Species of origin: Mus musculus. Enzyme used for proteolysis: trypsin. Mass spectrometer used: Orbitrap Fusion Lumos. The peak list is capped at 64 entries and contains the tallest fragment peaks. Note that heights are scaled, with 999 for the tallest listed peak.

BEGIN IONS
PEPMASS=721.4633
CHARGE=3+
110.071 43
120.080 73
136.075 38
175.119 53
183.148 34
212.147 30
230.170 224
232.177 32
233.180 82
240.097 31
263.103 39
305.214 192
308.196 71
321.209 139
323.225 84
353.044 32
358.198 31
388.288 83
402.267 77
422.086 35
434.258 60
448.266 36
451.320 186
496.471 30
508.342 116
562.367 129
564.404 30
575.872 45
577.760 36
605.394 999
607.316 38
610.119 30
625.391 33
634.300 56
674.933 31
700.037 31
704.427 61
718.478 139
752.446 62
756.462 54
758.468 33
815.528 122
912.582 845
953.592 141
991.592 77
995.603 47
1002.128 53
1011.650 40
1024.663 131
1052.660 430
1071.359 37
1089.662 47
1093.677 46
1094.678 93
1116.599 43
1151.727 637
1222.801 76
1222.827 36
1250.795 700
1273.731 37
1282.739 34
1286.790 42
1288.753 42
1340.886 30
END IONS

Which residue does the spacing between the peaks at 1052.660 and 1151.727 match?
The gap equals 99.067 and corresponds to valine (V), which has a residue mass of 99.068.

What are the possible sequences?
[TMTpro]-ESK[TMTpro]VVVPPLPGK[TMTpro]
Confidence: very strong, 99%
Lower-ranked matches: none in contention

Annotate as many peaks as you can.
605.39: y3
912.58: y6
1250.80: b6
1151.73: b5
1052.66: b4
305.21: intact tag
451.32: y1
953.59: b3
718.48: y4
1024.66: a4
815.53: y5
508.34: y2
1222.80: a6
308.20: int. PPL
434.26: b1
1011.65: y7